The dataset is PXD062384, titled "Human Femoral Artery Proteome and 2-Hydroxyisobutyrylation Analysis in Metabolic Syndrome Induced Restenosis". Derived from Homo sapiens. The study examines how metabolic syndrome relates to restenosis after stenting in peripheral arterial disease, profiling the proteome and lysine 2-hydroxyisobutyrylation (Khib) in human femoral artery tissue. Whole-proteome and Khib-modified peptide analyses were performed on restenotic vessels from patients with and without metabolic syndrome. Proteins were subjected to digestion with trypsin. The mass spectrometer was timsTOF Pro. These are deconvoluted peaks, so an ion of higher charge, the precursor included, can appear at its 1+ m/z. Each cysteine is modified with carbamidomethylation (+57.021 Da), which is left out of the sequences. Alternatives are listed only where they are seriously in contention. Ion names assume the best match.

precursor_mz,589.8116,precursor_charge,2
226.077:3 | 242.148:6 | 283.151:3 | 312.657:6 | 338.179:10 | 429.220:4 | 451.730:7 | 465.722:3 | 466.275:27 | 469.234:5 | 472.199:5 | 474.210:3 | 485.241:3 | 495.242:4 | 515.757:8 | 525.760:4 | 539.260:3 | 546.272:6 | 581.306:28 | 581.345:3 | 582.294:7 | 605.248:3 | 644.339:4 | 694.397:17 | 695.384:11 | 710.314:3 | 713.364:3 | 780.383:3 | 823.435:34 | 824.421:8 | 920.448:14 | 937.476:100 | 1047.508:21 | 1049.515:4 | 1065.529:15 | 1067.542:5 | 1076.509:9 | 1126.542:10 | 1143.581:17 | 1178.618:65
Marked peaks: 338.179 y2 +YR | 466.275 y3 +K | 581.306 y4 +D | 694.397 y5 +L | 823.435 y6 +E | 937.476 y7 +N | 469.234 y7 2+ | 1065.529 y8 +Q | 242.148 b2 +LQ | 485.241 b4 +NE | 920.448 y7-NH3 | 1047.508 y8-H2O | 824.421 b7-NH3 | 1178.618 p
Likeliest peptide: LQNELDKYR
ID confidence: 0.99
PTMs: none; Molecular formula: C51H83N15O17; Intensity explained: 72%; Bonds covered: 7 of 8; Precursor neutral mass: 1177.609 Da